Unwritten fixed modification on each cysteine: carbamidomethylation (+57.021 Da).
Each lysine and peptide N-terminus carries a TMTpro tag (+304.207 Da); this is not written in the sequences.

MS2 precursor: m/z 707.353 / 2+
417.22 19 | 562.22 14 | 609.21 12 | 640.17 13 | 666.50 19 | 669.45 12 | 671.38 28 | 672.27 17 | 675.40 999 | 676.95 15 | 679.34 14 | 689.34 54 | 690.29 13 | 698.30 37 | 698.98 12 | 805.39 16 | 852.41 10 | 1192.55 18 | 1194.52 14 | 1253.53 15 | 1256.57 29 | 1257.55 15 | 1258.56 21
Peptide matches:
- QENEM[Oxidation]LSSR 90%
Mods: oxidation on M5
Elemental formula: C50[13C]7H97N15[15N]2O22S
Matched intensity: 4%
Bonds covered: 1 of 8
Precursor neutral mass: 1412.691 Da
Order not shown by the fragments: Q1-E4, M5-R9
Peak annotations: 805.39 b(4), 698.30 precursor-H2O^2+

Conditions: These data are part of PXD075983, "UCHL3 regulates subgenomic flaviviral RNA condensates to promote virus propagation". Species sampled: Homo sapiens. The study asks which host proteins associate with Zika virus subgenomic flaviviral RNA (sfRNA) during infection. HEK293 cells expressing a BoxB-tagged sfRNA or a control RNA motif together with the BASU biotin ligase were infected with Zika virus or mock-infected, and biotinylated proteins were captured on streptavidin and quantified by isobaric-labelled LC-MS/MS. Recorded for this sample: strain: HEK293; material: streptavidin pulldown of cell lysate; extract: biotinylated proteins (BASU proximity labelling, streptavidin enrichment); mixed conditions: ZIKV sfRNA-BoxB or control RNA motif, Zika virus or mock infection. Enzyme: trypsin. For these measurements the instrument was Q Exactive HF and fragmentation was done by CID. Low-resolution MS/MS; allow 0.5 m/z on fragment masses.